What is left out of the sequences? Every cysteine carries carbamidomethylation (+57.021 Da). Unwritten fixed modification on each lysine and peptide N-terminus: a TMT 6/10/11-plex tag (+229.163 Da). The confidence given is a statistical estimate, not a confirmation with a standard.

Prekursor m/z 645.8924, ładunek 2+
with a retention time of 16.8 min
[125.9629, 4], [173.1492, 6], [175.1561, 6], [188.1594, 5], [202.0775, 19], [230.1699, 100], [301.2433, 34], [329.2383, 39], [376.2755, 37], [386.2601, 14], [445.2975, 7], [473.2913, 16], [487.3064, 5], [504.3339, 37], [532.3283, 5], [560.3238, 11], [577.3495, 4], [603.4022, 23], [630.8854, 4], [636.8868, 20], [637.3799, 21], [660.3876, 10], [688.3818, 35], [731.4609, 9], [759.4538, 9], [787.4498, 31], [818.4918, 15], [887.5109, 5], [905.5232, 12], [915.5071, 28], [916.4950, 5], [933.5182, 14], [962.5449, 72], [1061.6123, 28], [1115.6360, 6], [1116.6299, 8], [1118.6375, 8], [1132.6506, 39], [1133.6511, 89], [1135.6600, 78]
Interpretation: VGSSQVQK [almost certain]
Mods: only the fixed ones | Calculated monoisotopic mass: 1289.7709 Da | Share of listed intensity explained: 65% | Bond coverage: 7 of 7 | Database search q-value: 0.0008
Peaks accounted for:
- whole tag, 230.17
- a1, 301.24
- b1, 329.24
- y1, 376.28
- b2, 386.26
- a3, 445.30
- b3, 473.29
- y2-NH3, 487.31
- y2, 504.33
- a4, 532.33
- b4, 560.32
- y3, 603.40
- prec-H2O²⁺, 636.89
- prec-NH3²⁺, 637.38
- a5, 660.39
- b5, 688.38
- y4, 731.46
- a6, 759.45
- b6, 787.45
- y5, 818.49
- y6-H2O, 887.51
- y6, 905.52
- b7, 915.51
- y7, 962.54

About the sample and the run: The sample was sourced from Chryseobacterium sp. P567. Experimental condition: strain: WX1; material: cells; time: 24 h; medium: doxycycline degradation medium. Digestion: trypsin. Instrument: Orbitrap Exploris 480 (fragmentation by HCD).